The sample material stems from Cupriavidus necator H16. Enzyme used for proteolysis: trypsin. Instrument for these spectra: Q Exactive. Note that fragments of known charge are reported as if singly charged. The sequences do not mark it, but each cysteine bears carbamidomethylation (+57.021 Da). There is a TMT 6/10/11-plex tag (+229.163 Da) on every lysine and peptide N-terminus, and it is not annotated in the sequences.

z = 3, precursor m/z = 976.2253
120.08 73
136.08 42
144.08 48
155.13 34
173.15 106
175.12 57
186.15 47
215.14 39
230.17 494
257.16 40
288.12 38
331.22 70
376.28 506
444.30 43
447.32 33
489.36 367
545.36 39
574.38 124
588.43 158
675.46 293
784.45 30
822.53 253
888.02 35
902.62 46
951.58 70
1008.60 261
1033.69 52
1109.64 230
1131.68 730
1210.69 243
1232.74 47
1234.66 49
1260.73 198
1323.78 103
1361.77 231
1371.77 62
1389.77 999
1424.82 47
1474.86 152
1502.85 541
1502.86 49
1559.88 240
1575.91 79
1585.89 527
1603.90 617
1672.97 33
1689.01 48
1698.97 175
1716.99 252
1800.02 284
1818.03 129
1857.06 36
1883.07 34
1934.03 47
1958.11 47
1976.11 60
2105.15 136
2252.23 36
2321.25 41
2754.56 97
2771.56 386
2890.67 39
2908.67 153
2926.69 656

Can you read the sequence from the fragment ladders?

Taking the precursor at m/z 976.2253 with its charge of 3+, we get a neutral mass of 2925.654 Da.

y-ion series, C-terminus onward, starting at 19.018 (water plus a proton):
y1 376.28: +357.26 = K(+229.16)
y2 489.36: +113.08 = L/I
y3 588.43: +99.07 = V
y4 675.46: +87.03 = S
y5 822.53: +147.07 = F
y6 951.58: +129.05 = E
y7 1008.60: +57.02 = G
y8 1109.64: +101.04 = T
y9 1210.69: +101.05 = T
y10 1323.78: +113.09 = L/I
y11 1424.82: +101.04 = T
Step from the last y ion to MH+: 1501.84 = a gap, left open

Here is the b series, read from the N-terminus and starting from a proton (1.007):
b1 331.22: +330.21 = T with the terminal +229.16
b2 444.30: +113.08 = L/I
b3 545.36: +101.06 = T
b4 902.62: +357.26 = K(+229.16)
b6 1131.68: +229.06 = possibly D + N (order not shown)
b7 1260.73: +129.05 = E
b8 1389.77: +129.04 = E
b9 1502.85: +113.08 = L/I
b10 1603.90: +101.05 = T
b11 1716.99: +113.09 = L/I
b12 1818.03: +101.04 = T
b14 1976.11: +158.08 = possibly A + S, or G + T (order not shown)
b15 2105.15: +129.04 = E
b16 2252.23: +147.08 = F

That gives TLTK[gap 229.06]EELTLTTGEFSVLK; these steps do not settle the rest. L is written for L/I.

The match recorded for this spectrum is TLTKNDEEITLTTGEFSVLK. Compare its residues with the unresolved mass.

229.06 Da is ND, whose residues add up to 229.070.
Its calculated mass is 2925.652 Da, and the precursor gives 2925.654.

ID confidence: very strong
Matched peaks:
120.08: immonium F
215.14: internal LT
230.17: whole tag
288.12: internal TGE
331.22: b1
376.28: y1
444.30: b2
489.36: y2
545.36: b3
588.43: y3
675.46: y4
822.53: y5
902.62: b4
951.58: y6
1008.60: y7
1109.64: y8
1131.68: b6
1210.69: y9
1232.74: a7
1260.73: b7
1323.78: y10
1361.77: a8
1371.77: b8-H2O
1389.77: b8
1424.82: y11
1474.86: a9
1502.85: b9
1575.91: a10
1585.89: b10-H2O
1603.90: b10
1698.97: b11-H2O
1716.99: b11
1800.02: b12-H2O
1818.03: b12
1976.11: b14
2105.15: b15
2252.23: b16
2321.25: b17-H2O
2926.69: precursor